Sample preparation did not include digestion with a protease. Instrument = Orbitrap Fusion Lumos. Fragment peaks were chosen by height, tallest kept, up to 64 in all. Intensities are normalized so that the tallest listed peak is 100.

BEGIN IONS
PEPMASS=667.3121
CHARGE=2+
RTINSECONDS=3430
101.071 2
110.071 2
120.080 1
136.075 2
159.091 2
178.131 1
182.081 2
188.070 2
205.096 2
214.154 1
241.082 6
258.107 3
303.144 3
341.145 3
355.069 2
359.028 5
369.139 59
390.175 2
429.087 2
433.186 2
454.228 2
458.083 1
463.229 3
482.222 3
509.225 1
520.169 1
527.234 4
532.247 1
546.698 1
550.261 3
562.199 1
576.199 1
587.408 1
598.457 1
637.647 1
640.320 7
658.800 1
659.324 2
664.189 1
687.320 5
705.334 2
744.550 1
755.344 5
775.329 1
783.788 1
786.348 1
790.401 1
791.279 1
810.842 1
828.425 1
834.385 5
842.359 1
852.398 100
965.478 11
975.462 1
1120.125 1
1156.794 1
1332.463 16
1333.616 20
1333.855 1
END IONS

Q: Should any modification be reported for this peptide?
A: Yes. Reportable: cyclisation to pyroglutamate on the N-terminus.

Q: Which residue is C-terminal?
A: Phenylalanine (F).

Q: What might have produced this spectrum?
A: [-17.0265]-QEQLPDLHSHF
Assignment confidence: very strong, 99%

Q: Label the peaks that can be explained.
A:
852.398 → y7
369.139 → b3
1333.616 → prec
965.478 → y8
640.320 → y5
241.082 → b2
834.385 → y7-H2O
687.320 → int. PDLHSH
755.344 → y6
527.234 → y4
258.107 → int. EQ
463.229 → int. PDLH
482.222 → b4
550.261 → int. PDLHS
341.145 → a3
303.144 → y2
390.175 → y3
101.071 → imm Q
454.228 → a4
110.071 → imm H
658.800 → prec-NH3^2+
509.225 → y4-H2O
120.080 → imm F

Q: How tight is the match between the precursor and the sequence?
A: The expected m/z is 667.3122, making the error -0.2 ppm.

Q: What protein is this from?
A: Rab GTPase-activating protein 1-like (RABGAP1L, Q5R372), residues 675 to 685.

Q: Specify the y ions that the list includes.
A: y2, y3, y4, y5, y6, y7 and y8.